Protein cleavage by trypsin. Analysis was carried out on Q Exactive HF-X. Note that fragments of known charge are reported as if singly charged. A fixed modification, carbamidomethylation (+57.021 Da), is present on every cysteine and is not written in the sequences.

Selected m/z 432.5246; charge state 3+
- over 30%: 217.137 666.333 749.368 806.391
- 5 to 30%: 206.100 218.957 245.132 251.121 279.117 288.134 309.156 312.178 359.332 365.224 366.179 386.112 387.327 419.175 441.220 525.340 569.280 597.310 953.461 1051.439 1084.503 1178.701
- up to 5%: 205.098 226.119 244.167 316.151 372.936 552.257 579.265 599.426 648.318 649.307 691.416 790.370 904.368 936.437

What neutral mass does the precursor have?
First m/z − 1.00728, then × 3: 1294.552 Da.

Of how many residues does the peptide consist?
Residues: 10.

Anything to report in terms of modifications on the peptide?
The answer is yes: phosphorylation on T5.

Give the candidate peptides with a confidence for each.
IMFGT[Phospho]PQEHR (secure, 99%)

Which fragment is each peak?
205.098 (internal FG); 217.137 (a2); 226.119 (internal PQ); 245.132 (b2); 251.121 (internal MF-CO); 279.117 (internal MF); 312.178 (y2); 386.112 (internal FGT[Phospho]); 441.220 (y3); 552.257 (y4-NH3); 569.280 (y4); 648.318 (y5-H2O); 649.307 (y5-NH3); 666.333 (y5); 749.368 (y6-H3PO4); 806.391 (y7-H3PO4); 904.368 (y7); 953.461 (y8-H3PO4); 1051.439 (y8); 1084.503 (y9-H3PO4)

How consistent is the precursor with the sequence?
We calculate m/z 432.5249, so the error is -0.8 ppm.

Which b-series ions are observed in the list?
b2.

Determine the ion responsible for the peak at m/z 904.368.
The peak at m/z 904.368 comes from y7, that is, the last 7 residues (GTPQEHR), charge 1+.